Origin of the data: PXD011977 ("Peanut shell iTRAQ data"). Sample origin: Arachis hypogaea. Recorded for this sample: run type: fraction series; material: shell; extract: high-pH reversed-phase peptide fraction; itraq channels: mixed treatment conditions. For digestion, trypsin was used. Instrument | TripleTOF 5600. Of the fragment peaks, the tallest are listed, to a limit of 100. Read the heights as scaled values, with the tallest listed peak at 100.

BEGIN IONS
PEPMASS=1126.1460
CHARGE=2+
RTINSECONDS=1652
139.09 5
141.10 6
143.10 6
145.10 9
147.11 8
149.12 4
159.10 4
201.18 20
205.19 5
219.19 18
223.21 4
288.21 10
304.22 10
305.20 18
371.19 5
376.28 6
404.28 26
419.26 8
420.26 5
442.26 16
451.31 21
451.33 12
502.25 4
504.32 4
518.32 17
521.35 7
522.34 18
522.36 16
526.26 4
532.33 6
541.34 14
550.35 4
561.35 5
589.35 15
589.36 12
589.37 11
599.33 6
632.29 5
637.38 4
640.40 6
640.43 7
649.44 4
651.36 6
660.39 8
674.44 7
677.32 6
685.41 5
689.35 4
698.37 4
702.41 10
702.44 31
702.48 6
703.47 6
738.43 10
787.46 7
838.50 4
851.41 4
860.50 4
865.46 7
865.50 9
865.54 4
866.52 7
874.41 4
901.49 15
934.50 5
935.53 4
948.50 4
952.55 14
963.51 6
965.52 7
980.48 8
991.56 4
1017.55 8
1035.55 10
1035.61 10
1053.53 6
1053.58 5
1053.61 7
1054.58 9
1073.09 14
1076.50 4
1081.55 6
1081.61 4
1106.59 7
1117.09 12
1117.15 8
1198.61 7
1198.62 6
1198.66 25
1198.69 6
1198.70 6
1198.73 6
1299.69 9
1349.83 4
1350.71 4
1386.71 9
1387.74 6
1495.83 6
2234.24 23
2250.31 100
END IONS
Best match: [+304.2054]-VNALYSTPSIYTDAK[+304.2054], probability 0.65; else [+304.2054]-VNALYSTPSLYTDAK[+304.2054], probability 0.35
The sequence fits with Ile and with Leu.
Precursor neutral mass: 2250.277 Da
Interpreted peaks for the first candidate:
y1 451.31
y2 522.36
y3 637.38
y4 738.43
y5 901.49
y8 1198.66
y9 1299.69
b1 404.28
b2 518.32
b3 589.36
b4 702.44
b5 865.50
b6 952.55
b7 1053.58
b4-NH3 685.41
b6-NH3 935.53
b11-H2O 1495.83
a1 376.28
internal PSIYTD 677.32